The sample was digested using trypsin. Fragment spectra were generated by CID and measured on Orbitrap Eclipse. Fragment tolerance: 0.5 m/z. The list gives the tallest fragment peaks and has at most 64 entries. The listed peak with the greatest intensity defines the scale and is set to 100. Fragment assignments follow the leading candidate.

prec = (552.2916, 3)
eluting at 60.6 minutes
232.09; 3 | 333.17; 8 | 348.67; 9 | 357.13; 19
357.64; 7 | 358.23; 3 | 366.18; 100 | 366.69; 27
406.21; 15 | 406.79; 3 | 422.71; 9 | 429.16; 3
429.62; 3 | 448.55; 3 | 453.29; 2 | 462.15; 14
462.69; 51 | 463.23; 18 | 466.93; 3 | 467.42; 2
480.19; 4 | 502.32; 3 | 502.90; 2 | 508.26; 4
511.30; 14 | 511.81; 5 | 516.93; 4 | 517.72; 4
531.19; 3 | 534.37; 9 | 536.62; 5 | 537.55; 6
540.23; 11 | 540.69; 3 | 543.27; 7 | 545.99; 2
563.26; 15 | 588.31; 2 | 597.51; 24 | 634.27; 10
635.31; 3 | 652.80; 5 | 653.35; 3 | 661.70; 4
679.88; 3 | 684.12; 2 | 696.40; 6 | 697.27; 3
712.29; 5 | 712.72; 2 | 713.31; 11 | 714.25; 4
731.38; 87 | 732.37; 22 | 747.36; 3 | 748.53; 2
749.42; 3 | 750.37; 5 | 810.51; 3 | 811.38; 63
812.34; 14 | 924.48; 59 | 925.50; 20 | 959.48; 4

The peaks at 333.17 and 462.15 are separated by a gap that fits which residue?
The residue mass of glutamate (E) is 129.04, which matches the gap of 128.98.

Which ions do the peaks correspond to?
232.09: y2+, 333.17: y3+, 462.15: y4+, 563.26: y5+, 634.27: y6+, 731.38: y7+, 366.18: y7++, 422.71: y8++, 959.48: y9+, 480.19: y9++, 696.40: b3+, 348.67: b3++, 811.38: b4+, 924.48: b5+, 462.69: b5++, 511.30: b6++, 597.51: b8++, 713.31: y7-H2O+, 357.13: y7-H2O++, 406.21: a1+, 635.31: y6+ isotope, 697.27: b3+ isotope, 714.25: y7-H2O+ isotope, 732.37: y7+ isotope, 812.34: b4+ isotope, 925.50: b5+ isotope

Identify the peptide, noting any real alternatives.
#1 [TMTpro]-EYVDLPATETGR (prob. 0.99)

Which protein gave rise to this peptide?
Phenylalanine--tRNA ligase beta subunit (pheT, A0ABY3WN90), residues 10 to 21.

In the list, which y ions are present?
y2, y3, y4, y5, y6, y7, y8 and y9.

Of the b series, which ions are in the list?
b3, b4, b5, b6 and b8.